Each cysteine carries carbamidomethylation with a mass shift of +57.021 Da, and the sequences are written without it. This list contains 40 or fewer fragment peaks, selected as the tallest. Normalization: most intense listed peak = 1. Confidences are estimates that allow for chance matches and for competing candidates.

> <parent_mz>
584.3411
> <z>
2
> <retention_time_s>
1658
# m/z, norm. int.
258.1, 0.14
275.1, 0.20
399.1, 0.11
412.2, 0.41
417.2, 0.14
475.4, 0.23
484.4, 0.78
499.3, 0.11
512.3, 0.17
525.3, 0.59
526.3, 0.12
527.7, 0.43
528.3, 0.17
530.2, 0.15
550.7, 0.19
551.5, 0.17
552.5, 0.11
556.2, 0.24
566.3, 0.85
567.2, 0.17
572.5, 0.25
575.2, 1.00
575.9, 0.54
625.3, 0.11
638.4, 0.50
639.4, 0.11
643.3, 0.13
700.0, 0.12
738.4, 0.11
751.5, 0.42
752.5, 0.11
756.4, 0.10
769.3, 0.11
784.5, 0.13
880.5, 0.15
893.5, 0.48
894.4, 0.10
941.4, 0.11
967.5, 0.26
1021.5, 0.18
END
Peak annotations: y2-17 258.1, y2 275.1, b4-18 399.1, y3 412.2, b4 417.2, y8^2 484.4, b5-18 512.3, y4 525.3, y4 13C 526.3, y9^2 527.7, b5 530.2, p-18^2 575.2, b6-18 625.3, y5 638.4, y5 13C 639.4, b6 643.3, b7-18 738.4, y6 751.5, y6 13C 752.5, b7 756.4, y7 880.5, b8 893.5, b8 13C 894.4, y8 967.5, b9 1021.5
Top hit: LSSELLLHQK
Reliability: firm
Next best: none found
Elemental formula: C52H90N14O16; Precursor mass error: +1.5 ppm; Share of listed intensity explained: 67%; Bonds covered: 9 of 9

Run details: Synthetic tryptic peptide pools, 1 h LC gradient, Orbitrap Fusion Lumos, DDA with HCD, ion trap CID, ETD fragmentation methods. Conditions of this sample: run type: standard; material: synthetic tryptic peptide pool. Fragmentation was carried out by CID. Expect fragment mass errors of up to 0.5 m/z. Source: synthetic peptides.